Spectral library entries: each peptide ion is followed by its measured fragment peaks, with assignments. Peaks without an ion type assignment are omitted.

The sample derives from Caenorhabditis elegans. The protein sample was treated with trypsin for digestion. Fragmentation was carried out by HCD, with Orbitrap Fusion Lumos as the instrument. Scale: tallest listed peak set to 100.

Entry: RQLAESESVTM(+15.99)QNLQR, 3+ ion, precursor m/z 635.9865
```text
mass_to_charge=175.12 height=28 label=y1,
mass_to_charge=303.18 height=29 label=y2,
mass_to_charge=398.25 height=16 label=b3,
mass_to_charge=398.70 height=11 label=b7-H2O++,
mass_to_charge=403.21 height=14 label=y6++,
mass_to_charge=416.27 height=26 label=y3,
mass_to_charge=442.22 height=14 label=b8-H2O++,
mass_to_charge=451.23 height=12 label=b8++,
mass_to_charge=453.73 height=17 label=y7++,
mass_to_charge=469.29 height=20 label=b4,
mass_to_charge=530.31 height=44 label=y4,
mass_to_charge=542.28 height=11 label=b10-H2O++,
mass_to_charge=551.28 height=14 label=b10++,
mass_to_charge=598.34 height=63 label=b5,
mass_to_charge=641.34 height=17 label=y5-NH3,
mass_to_charge=658.37 height=73 label=y5,
mass_to_charge=667.36 height=20 label=b6-H2O,
mass_to_charge=685.37 height=30 label=b6,
mass_to_charge=741.41 height=36 label=y6-CH4SO,
mass_to_charge=786.42 height=16 label=a7,
mass_to_charge=805.41 height=37 label=y6,
mass_to_charge=814.41 height=71 label=b7,
mass_to_charge=842.45 height=80 label=y7-CH4SO,
mass_to_charge=873.45 height=17 label=a8,
mass_to_charge=883.43 height=88 label=b8-H2O,
mass_to_charge=889.43 height=14 label=y7-NH3,
mass_to_charge=901.44 height=89 label=b8,
mass_to_charge=906.45 height=100 label=y7,
mass_to_charge=972.52 height=38 label=a9,
mass_to_charge=1000.51 height=57 label=b9,
mass_to_charge=1005.52 height=13 label=y8,
mass_to_charge=1028.55 height=11 label=y9-CH4SO,
mass_to_charge=1083.55 height=14 label=b10-H2O,
mass_to_charge=1092.56 height=10 label=y9,
mass_to_charge=1101.56 height=14 label=b10
```
Est. probability: 0.99

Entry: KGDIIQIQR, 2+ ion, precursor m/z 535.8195
```text
mass_to_charge=175.12 height=17 label=y1,
mass_to_charge=301.15 height=10 label=b3,
mass_to_charge=386.24 height=11 label=a4,
mass_to_charge=414.24 height=8 label=b4,
mass_to_charge=416.26 height=12 label=y3,
mass_to_charge=544.32 height=33 label=y4,
mass_to_charge=657.41 height=49 label=y5,
mass_to_charge=770.49 height=35 label=y6,
mass_to_charge=885.52 height=29 label=y7,
mass_to_charge=942.54 height=100 label=y8
```
Est. probability: 0.99